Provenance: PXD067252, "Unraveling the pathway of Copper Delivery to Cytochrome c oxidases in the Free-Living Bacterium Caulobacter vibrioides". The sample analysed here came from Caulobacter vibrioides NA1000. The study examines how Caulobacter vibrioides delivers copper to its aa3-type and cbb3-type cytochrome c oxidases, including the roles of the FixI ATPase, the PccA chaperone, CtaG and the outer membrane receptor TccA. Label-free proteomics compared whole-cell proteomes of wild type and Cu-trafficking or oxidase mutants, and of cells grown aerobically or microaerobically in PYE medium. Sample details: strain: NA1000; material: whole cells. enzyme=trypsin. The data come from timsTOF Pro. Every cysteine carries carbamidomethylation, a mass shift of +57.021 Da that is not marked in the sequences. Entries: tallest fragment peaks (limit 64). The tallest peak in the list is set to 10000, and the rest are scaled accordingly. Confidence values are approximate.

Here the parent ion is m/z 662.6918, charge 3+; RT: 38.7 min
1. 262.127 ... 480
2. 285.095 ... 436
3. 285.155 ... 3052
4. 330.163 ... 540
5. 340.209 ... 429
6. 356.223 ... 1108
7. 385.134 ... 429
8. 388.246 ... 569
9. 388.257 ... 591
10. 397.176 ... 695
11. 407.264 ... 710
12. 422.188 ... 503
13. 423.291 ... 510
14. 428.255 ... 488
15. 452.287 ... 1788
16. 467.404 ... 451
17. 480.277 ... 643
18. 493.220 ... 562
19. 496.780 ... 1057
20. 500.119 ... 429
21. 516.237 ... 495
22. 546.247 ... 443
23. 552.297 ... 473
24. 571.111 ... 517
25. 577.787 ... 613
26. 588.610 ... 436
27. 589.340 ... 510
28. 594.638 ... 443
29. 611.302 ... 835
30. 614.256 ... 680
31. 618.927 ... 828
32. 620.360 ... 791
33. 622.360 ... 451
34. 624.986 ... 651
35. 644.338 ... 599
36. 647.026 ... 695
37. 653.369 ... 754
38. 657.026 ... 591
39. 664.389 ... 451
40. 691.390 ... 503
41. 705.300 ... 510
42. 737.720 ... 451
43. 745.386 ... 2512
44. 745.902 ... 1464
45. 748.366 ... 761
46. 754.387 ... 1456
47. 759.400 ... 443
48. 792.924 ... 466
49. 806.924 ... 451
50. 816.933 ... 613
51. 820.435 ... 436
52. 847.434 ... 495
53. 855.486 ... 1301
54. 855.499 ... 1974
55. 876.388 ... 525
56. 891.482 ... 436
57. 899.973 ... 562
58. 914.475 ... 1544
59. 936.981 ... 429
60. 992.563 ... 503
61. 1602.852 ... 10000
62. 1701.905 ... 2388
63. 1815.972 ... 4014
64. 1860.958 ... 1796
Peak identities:
m/z 388.257: y4
m/z 855.499: y9
m/z 428.255: y9²⁺
m/z 992.563: y10
m/z 496.780: y10²⁺
m/z 745.386: y15²⁺
m/z 1602.852: y16
m/z 1701.905: y17
m/z 1815.972: y18
m/z 285.155: b3
m/z 792.924: y16-H2O²⁺
m/z 899.973: y18-NH3²⁺
m/z 480.277: b5-NH3
m/z 657.026: p-NH3³⁺
m/z 397.176: int(LN[Ammonia-loss]GE)
First choice: GLNVLN[Ammonia-loss]GELTHPAVAEALGK
Chance of being right: 35%
Other contenders: something else - 65%
Observed mass: 1985.054 Da